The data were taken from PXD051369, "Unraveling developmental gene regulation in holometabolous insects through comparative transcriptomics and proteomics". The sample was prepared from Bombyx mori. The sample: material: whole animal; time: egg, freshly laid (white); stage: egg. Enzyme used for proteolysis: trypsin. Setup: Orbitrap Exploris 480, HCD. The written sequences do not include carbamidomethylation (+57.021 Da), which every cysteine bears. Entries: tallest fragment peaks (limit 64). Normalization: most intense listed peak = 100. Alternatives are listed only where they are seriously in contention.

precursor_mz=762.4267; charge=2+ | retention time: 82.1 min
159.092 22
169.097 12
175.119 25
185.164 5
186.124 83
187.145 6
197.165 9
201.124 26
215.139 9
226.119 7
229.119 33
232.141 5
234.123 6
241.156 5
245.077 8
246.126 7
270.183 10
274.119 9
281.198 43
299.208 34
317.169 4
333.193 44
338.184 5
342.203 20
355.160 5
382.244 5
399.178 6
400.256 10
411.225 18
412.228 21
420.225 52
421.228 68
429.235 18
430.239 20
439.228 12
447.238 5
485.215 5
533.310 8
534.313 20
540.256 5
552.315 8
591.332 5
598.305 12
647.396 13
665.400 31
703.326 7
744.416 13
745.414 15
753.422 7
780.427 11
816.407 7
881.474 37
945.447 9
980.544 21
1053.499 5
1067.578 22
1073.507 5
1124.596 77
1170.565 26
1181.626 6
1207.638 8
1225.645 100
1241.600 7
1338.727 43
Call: GKLTGSVTDLITYR
Assignment confidence: very high, 99%
Calculated monoisotopic mass: 1522.8355 Da
Intensity explained: 59%
Bond coverage: 12 of 13
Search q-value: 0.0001
Observed mass: 1522.839 Da
Assigned peaks: y11 = 1225.645, b2 = 186.124, y10 = 1124.596, y12 = 1338.727, b3-18 = 281.198, y7 = 881.474, b3 = 299.208, int DL = 229.119, y5 = 665.400, int VT = 201.124, y1 = 175.119, y9 = 1067.578, y8 = 980.544, int DLI = 342.203, int VTDL = 429.235, b2-17 = 169.097, y3 = 439.228, y6 = 780.427, b4 = 400.256, int LT = 215.139, y11-18 = 1207.638, y4 = 552.315, precursor-18^2+ = 753.422, int LT-28 = 187.145, b4-18 = 382.244, y2 = 338.184
Likely also present: NFHMQYSHAPQELYAYMR (3+, m/z 762.68): b3 = 399.178, y5 = 703.326, y6 = 816.407, y7 = 945.447, y8 = 1073.507, y9 = 1170.565, y10 = 1241.600